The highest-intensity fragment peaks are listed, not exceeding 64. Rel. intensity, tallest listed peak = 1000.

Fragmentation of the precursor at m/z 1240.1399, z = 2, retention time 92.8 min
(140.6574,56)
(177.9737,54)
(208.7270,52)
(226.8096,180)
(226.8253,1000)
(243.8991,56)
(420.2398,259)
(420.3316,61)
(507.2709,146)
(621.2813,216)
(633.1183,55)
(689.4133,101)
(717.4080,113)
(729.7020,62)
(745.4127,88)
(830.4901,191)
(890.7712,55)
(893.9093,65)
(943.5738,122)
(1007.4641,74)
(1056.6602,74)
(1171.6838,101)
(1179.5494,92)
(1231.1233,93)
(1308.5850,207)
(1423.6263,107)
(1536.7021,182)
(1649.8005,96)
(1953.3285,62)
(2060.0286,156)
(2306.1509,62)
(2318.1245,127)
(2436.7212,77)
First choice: (tmtpro)-DSPILILDEATSALDTESER (very strong)
Elemental formula: C99[13C]7H176N24[15N]2O41 | Monoisotopic mass: 2478.2662 Da | Precursor error: -0.4 ppm | Backbone bonds with an ion: 10 of 19 | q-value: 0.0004 | Measured neutral mass: 2478.265 Da | Residues whose order the peaks leave open: P3-I4, A10-T11, S12-D15, T16-R20
Fragment annotation: {"b1": 420.24, "b2": 507.27, "y5": 621.28, "a4": 689.41, "b4": 717.41, "b5": 830.49, "b6": 943.57, "y9": 1007.46, "b7": 1056.66, "b8": 1171.68, "y11": 1179.55, "p-H2O^2+": 1231.12, "y12": 1308.59, "y13": 1423.63, "y14": 1536.70, "y19": 2060.03}

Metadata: The digest was prepared with trypsin. Run on Orbitrap Fusion Lumos.